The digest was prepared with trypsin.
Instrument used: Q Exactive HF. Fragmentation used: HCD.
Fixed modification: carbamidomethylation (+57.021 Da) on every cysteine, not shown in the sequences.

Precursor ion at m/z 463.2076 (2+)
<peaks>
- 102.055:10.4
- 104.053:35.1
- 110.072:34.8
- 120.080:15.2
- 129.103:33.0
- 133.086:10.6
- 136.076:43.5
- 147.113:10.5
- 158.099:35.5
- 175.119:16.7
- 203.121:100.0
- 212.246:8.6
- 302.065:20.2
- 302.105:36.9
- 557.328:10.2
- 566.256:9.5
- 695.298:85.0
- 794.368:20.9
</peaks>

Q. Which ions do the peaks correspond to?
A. y1 at 175.12, y4 at 566.26, y5 at 695.30, y6 at 794.37, a2 at 203.12, imm E at 102.06, imm M at 104.05, imm F at 120.08

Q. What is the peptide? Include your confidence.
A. MVEDEFR
Reliability: 98%
Also possible: none in contention

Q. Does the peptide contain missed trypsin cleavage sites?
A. It has none.

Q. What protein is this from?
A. NEDD8-activating enzyme E1 regulatory subunit AXR1 (AXR1, P42744), residues 402 to 408 (other genes whose proteins hold it: 2).